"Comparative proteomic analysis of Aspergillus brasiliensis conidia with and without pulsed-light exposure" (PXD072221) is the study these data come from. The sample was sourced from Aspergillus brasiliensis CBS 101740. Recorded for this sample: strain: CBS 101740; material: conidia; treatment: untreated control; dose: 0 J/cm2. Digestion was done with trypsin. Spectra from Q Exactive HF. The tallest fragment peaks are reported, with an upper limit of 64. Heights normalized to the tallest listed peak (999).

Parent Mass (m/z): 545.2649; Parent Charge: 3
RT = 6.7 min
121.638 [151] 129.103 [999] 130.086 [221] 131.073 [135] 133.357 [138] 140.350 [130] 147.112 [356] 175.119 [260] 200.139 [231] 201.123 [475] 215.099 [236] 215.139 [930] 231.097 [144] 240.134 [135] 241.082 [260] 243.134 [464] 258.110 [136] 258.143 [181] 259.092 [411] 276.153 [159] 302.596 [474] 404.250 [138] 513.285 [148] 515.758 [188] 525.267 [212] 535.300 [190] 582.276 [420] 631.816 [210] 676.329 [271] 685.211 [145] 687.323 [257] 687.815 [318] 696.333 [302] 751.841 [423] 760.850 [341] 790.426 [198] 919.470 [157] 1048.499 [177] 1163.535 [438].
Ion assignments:
147.112 y1 +K
276.153 y2 +E
404.250 y3 +K
790.426 y6 +EEK
919.470 y7 +E
1048.499 y8 +E
1163.535 y9 +D
582.276 y9++
631.816 y10++ +V
696.333 y11++ +E
760.850 y12++ +E
243.134 b2 +IE
129.103 y1-H2O
130.086 y1-NH3
258.143 y2-H2O
515.758 y8-H2O++
687.323 y11-H2O++
687.815 y11-NH3++
751.841 y12-H2O++
215.139 a2
231.097 internal EE-CO
241.082 internal EE-H2O
259.092 internal EE
Sequence: IEEVDEEEEKKEK
Posterior probability: 0.99
Modifications: none; Elemental formula: C68H112N16O30; Precursor error: -0.1 ppm; Explained intensity: 69%; Organism: Aspergillus brasiliensis; Precursor neutral mass: 1632.773 Da